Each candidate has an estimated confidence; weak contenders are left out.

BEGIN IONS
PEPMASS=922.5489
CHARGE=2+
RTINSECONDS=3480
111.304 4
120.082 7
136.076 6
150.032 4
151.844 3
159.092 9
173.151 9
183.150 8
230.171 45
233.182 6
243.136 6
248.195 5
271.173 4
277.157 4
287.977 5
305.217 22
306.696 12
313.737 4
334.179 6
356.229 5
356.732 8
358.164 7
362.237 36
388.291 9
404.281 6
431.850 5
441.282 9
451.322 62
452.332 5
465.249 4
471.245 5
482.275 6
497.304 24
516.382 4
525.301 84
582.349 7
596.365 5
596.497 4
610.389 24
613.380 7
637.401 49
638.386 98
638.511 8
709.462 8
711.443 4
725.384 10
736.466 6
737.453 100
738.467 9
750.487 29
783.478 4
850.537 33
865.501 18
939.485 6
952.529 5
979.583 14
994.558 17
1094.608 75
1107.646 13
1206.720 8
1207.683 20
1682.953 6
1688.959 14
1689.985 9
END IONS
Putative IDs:
1) (tmtpro)-GYIVIEDLWK(tmtpro) 99%
Chemical formula: C76[13C]14H140N14[15N]4O22
Monoisotopic mass: 1843.0741 Da
Error: +5.0 ppm
Share of listed intensity explained: 71%
Bond coverage: 9 of 9
Protein: MICOS complex subunit Mic26 (Apoo, Q9DCZ4)
Protein positions: 173-182
Organism: Mus musculus
Precursor neutral mass: 1843.083 Da
Explained peaks: 451.32 -> y_1 +K(tmtpro), 637.40 -> y_2 +W, 750.49 -> y_3 +L, 994.56 -> y_5 +ED, 1107.65 -> y_6 +I, 1206.72 -> y_7 +V, 362.24 -> b_1 +(tmtpro)-G, 525.30 -> b_2 +Y, 638.39 -> b_3 +I, 737.45 -> b_4 +V, 850.54 -> b_5 +I, 979.58 -> b_6 +E, 1094.61 -> b_7 +D, 1207.68 -> b_8 +L, 497.30 -> a_2, 610.39 -> a_3, 709.46 -> a_4, 243.14 -> int(IE), 277.16 -> int(YI), 358.16 -> int(IED), 471.25 -> int(IEDL), 136.08 -> imm(Y), 159.09 -> imm(W), 305.22 -> whole tag

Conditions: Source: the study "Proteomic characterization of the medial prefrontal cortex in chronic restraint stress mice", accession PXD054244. This one is from Mus musculus. Sample conditions: material: medial prefrontal cortex. Digestion protease: trypsin. Mass spectrometer: Orbitrap Fusion Lumos.